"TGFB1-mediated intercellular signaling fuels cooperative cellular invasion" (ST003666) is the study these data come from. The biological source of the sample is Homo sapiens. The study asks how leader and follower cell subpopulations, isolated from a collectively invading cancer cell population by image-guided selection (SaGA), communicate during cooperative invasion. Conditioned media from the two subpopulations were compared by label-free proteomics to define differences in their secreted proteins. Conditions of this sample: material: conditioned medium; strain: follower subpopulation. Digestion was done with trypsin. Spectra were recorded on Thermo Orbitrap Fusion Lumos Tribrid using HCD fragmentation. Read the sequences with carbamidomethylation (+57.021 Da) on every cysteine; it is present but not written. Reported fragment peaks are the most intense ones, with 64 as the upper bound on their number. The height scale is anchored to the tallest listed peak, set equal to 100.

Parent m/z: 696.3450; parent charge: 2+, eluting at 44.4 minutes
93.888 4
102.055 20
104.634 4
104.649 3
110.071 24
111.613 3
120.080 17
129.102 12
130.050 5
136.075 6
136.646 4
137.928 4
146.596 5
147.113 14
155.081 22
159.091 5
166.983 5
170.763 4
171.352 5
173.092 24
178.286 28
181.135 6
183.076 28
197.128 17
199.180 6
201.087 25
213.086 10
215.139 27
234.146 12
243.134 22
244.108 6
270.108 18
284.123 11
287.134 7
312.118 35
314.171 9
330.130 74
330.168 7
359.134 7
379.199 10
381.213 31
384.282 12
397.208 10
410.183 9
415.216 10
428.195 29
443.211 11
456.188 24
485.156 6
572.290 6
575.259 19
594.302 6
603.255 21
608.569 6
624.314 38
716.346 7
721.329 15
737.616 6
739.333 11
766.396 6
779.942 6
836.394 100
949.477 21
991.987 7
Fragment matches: 102.055 a1, 120.080 imm F, 129.102 y1-H2O, 147.113 y1, 159.091 imm W, 173.092 a2, 183.076 b2-H2O, 201.087 b2, 213.086 internal-PD, 215.139 internal-EI-CO, 234.146 y2, 243.134 internal-EI, 244.108 internal-GW, 270.108 internal-PDG, 312.118 b3-H2O, 314.171 internal-AEI, 330.130 b3, 359.134 internal-DGW, 381.213 y3, 410.183 y7-NH3 2+, 415.216 a4, 443.211 b4, 456.188 internal-PDGW, 603.255 internal-PDGWF, 624.314 y5, 721.329 y6-H2O, 739.333 y6, 836.394 y7, 949.477 y8
What it could be:
* EAEIIPDGWFSK - firm, 99%
Calculated mass: 1390.6769 Da
Error: -1.0 ppm
Matched intensity: 67%
Cleavages seen: 9 of 11
Taxon: Homo sapiens
Measured neutral mass: 1390.675 Da
Cleavage: one end was not made by the enzyme
Residues the ladder does not order: E1-A2, G8-W9